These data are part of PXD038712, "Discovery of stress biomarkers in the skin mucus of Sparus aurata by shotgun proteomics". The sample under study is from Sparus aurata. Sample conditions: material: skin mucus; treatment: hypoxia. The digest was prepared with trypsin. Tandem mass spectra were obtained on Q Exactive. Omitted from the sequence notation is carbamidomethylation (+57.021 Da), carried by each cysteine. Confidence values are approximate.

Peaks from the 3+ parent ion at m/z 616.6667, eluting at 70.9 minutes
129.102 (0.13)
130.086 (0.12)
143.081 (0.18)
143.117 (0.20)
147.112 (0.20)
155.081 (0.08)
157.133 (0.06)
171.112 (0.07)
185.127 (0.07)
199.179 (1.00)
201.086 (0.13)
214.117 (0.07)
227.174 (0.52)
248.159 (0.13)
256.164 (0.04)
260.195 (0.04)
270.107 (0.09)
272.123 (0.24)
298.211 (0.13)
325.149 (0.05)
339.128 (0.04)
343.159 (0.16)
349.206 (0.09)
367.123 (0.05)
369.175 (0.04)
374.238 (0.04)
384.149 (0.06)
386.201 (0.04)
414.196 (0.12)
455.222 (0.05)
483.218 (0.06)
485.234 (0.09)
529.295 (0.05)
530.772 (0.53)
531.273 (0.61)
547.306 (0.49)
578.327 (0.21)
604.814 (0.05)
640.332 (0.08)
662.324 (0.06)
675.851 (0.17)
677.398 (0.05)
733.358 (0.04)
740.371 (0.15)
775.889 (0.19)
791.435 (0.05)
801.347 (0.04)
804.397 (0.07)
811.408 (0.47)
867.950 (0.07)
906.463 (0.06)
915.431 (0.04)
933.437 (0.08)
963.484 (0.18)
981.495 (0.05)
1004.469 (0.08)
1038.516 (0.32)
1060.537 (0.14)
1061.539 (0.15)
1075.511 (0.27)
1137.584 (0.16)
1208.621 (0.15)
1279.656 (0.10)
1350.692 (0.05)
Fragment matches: 129.102 y1-H2O, 130.086 y1-NH3, 143.081 AA internal, 143.117 AV-CO internal, 147.112 y1, 157.133 LA-CO internal, 171.112 AV internal, 185.127 LA internal, 199.179 a2, 201.086 AE internal, 214.117 AAA internal, 227.174 b2, 248.159 y2, 256.164 LAA internal, 272.123 AAE internal, 298.211 b3, 343.159 AAEA internal, 349.206 y3, 529.295 y5-H2O, 547.306 y5, 604.814 y11^2, 640.332 y12^2, 675.851 y13^2, 740.371 y14^2, 775.889 y15^2, 811.408 y16^2, 867.950 y17^2, 963.484 y8-H2O, 981.495 y8, 1038.516 y9, 1137.584 y10, 1208.621 y11, 1279.656 y12, 1350.692 y13
Call: LLAAEAAAVGYRDPTTTK
Match probability: 0.99
Formula: C81H134N22O27 | Calculated mass: 1846.9789 Da | Share of listed intensity explained: 65% | Backbone bonds with an ion: 14 of 17 | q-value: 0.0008 | From protein: Desmoplakin b (LOC115591463, A0A671W225) | Protein positions: 2305-2322 | Protein's organism: Sparus aurata | Order not fixed by the main ion series: Y11-D13, P14-T15